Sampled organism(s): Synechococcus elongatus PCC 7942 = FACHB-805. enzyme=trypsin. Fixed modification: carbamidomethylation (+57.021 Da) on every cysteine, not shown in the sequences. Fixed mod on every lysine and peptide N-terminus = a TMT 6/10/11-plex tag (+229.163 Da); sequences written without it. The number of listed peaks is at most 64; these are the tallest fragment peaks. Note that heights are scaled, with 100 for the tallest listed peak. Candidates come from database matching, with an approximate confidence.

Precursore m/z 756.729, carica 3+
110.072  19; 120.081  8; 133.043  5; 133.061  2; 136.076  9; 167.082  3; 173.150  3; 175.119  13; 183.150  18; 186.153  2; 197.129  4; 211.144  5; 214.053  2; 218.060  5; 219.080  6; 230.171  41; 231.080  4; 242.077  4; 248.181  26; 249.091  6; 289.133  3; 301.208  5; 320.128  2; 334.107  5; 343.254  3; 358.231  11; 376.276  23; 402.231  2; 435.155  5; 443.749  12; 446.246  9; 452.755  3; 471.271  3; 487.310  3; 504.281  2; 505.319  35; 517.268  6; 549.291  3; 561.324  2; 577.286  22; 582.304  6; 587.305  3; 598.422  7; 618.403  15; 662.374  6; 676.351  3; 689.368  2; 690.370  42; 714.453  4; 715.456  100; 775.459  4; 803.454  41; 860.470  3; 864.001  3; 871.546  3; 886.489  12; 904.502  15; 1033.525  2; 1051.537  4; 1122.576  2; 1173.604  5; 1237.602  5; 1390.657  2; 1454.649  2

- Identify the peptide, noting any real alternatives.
  SEMLLTM[Oxidation]ADCGVPIEK, probability 99%

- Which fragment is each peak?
  715.456 = y4, 690.370 = b4, 803.454 = b5, 230.171 = intact tag, 505.319 = y2, 376.276 = y1, 577.286 = b3, 183.150 = internal PI-CO, 904.502 = b6, 618.403 = y3, 886.489 = b6-H2O, 358.231 = y4++, 446.246 = b2, 249.091 = internal TM[Oxidation], 662.374 = a4, 219.080 = internal M[Oxidation]A, 435.155 = internal TM[Oxidation]AD, 1237.602 = b9, 211.144 = internal PI, 1173.604 = b9-CH4SO, 334.107 = internal M[Oxidation]AD, 133.043 = immonium C(cam), 218.060 = internal CG, 1051.537 = b7, 231.080 = internal TM[Oxidation]-H2O, 197.129 = internal VP, 775.459 = a5, 871.546 = y6, 549.291 = a3, 487.310 = y2-H2O, 320.128 = internal TM[Oxidation]A, 1390.657 = b11-CH4SO, 1033.525 = b7-H2O, 1122.576 = b8, 1454.649 = b11